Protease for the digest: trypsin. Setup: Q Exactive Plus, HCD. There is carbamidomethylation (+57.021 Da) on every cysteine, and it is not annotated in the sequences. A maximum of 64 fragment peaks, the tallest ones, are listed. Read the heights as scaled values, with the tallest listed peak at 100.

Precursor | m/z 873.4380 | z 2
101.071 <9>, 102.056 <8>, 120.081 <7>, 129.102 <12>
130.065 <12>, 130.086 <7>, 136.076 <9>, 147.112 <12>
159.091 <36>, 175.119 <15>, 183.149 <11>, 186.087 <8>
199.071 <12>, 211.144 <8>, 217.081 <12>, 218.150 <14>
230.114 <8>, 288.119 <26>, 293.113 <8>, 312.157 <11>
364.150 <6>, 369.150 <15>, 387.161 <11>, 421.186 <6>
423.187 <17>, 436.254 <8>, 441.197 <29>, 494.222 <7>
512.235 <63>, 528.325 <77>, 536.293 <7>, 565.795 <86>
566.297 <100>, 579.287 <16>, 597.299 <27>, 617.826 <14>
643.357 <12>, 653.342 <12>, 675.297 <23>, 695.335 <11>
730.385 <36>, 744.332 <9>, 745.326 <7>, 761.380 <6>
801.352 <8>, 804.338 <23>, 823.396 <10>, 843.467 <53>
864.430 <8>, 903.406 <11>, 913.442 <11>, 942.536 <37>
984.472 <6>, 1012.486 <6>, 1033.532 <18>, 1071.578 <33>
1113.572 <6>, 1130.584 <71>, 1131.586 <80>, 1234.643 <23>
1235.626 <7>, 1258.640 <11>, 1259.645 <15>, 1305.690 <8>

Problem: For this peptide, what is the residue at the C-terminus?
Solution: Arginine (R)

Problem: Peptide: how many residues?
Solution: Peptide length = 15 residues.

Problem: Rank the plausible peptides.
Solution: (pyro)-QISEAYEVLSDPQKR [secure]

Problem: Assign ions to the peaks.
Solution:
| m/z | ion |
|---|---|
| 101.071 | immonium Q |
| 102.056 | immonium E |
| 136.076 | immonium Y |
| 175.119 | y1 |
| 199.071 | SE-H2O internal |
| 217.081 | SE internal |
| 288.119 | SEA internal |
| 293.113 | YE internal |
| 312.157 | b3 |
| 364.150 | EAY internal |
| 423.187 | b4-H2O |
| 441.197 | b4 |
| 494.222 | b5-H2O |
| 512.235 | b5 |
| 528.325 | y4 |
| 536.293 | y9^2 |
| 617.826 | y10^2 |
| 643.357 | y5 |
| 653.342 | y11^2 |
| 675.297 | b6 |
| 730.385 | y6 |
| 761.380 | y13^2 |
| 804.338 | b7 |
| 843.467 | y7 |
| 864.430 | precursor-H2O^2 |
| 903.406 | b8 |
| 942.536 | y8 |
| 1071.578 | y9 |
| 1234.643 | y10 |
| 1305.690 | y11 |

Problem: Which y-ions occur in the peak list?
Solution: y1, y4, y5, y6, y7, y8, y9, y10, y11 and y13.

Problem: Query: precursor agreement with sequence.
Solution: The error is -1.0 ppm relative to the theoretical m/z of 873.4389.

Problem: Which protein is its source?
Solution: J domain-containing protein (AXG93_1550s1170, A0A176WRH1), residues 258 to 272; it is shared, with other genes numbering 1.

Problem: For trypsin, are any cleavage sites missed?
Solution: Cleavage did not occur after K14; the total is 1.